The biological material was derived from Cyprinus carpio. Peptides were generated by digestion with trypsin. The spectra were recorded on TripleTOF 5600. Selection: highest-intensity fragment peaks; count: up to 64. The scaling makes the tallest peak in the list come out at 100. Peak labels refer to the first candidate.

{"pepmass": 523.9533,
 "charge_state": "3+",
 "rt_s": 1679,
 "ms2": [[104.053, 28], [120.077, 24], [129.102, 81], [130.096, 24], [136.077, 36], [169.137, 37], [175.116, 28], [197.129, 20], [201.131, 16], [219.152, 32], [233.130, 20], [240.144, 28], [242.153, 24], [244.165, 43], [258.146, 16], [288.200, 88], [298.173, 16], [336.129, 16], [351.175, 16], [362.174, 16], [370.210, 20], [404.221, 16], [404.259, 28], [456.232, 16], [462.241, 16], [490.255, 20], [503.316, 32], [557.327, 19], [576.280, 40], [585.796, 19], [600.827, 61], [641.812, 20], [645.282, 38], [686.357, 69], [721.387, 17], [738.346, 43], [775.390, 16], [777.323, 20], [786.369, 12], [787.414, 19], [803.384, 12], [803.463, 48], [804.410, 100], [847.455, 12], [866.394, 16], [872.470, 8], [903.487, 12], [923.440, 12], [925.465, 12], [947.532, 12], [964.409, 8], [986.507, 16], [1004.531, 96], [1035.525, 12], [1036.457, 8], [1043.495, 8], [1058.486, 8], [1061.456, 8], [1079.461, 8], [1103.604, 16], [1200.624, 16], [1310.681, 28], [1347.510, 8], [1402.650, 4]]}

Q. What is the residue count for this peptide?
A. Its length is 15 residues.

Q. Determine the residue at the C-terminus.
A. It is lysine (K).

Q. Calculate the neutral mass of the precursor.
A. 1568.838 Da, calculated as (m/z − 1.00728) × 3.

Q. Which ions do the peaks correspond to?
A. 503.316 -> y4; 804.410 -> y7; 903.487 -> y8; 1004.531 -> y9; 1103.604 -> y10; 1200.624 -> y11; 600.827 -> y11 2+; 721.387 -> y13 2+; 242.153 -> b3; 370.210 -> b4; 129.102 -> y1-H2O; 258.146 -> y2-H2O; 986.507 -> y9-H2O; 1310.681 -> y12-H2O

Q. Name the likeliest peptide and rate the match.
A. {"AGLQPVTVADDVKEK": "confident"}

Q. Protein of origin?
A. Regulator of chromosome condensation 2 (LOC109055078, A0A8C2B5N2), residues 146 to 160; the same sequence is also encoded elsewhere (other genes: 2).